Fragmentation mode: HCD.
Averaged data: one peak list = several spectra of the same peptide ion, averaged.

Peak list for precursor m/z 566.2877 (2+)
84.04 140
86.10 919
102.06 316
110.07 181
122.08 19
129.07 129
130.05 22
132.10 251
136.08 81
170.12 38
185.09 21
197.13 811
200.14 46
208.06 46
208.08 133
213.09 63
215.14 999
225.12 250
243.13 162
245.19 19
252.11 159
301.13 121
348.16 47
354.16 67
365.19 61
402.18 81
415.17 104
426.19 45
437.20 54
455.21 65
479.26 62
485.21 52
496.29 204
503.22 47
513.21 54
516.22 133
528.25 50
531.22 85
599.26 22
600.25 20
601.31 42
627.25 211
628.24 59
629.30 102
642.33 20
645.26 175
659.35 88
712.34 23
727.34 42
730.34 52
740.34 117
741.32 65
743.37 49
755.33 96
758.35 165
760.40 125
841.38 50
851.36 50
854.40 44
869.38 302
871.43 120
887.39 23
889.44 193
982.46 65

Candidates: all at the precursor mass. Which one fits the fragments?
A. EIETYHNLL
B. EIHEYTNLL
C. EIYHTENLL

Option A. Counting the matched b and y ions gives 8 for A, 5 for B and 5 for C.

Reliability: high
Marked peaks: 84.04 -> E-H2O immonium; 86.10 -> L/I immonium; 102.06 -> a1; 110.07 -> H immonium; 132.10 -> y1; 136.08 -> Y immonium; 215.14 -> a2; 225.12 -> b2-H2O; 243.13 -> b2; 245.19 -> y2; 252.11 -> internal HN; 301.13 -> internal YH; 354.16 -> b3-H2O; 365.19 -> internal HNL; 402.18 -> internal TYH; 415.17 -> internal YHN; 455.21 -> b4-H2O; 479.26 -> y4-NH3; 496.29 -> y4; 516.22 -> internal TYHN; 528.25 -> internal YHNL; 531.22 -> internal ETYH; 642.33 -> y5-NH3; 659.35 -> y5; 743.37 -> y6-NH3; 755.33 -> b6-H2O; 760.40 -> y6; 869.38 -> b7-H2O; 871.43 -> y7-H2O; 887.39 -> b7; 889.44 -> y7; 982.46 -> b8-H2O